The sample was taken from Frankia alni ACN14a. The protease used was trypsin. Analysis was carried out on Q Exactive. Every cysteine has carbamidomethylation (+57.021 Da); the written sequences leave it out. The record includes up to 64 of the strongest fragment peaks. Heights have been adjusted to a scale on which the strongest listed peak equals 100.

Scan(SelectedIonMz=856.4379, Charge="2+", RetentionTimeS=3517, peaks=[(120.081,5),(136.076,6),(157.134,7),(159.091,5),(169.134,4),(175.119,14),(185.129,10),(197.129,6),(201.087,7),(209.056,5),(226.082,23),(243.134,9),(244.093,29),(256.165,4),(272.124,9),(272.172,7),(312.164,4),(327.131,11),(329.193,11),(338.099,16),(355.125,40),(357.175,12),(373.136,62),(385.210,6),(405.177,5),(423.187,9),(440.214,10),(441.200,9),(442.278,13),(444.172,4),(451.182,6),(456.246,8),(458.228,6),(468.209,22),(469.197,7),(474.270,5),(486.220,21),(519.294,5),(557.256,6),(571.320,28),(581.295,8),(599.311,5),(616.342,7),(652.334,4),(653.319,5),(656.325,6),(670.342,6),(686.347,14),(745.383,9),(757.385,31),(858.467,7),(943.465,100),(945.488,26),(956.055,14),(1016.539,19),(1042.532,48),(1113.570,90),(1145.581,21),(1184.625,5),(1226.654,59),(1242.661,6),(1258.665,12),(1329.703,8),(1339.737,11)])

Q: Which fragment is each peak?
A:
mz,ion
175.119,y1+
272.172,y2+
329.193,y3+
442.278,y4+
571.320,y5+
686.347,y6+
757.385,y7+
943.465,y8+
1042.532,y9+
1113.570,y10+
1226.654,y11+
1339.737,y12+
244.093,b2+
373.136,b3+
486.220,b4+
670.342,b6+
312.164,y3-NH3+
226.082,b2-H2O+
355.125,b3-H2O+
468.209,b4-H2O+
469.197,b4-NH3+
581.295,b5-H2O+
652.334,b6-H2O+
653.319,b6-NH3+
458.228,a4+
157.134,int IA-CO
185.129,int IA
243.134,int EI
357.175,int NEI
159.091,Imm-W

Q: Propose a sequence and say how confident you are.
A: ENEIIAVWADELGPR - 99%

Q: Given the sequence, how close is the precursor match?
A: The error is +2.1 ppm relative to the theoretical m/z of 856.4361.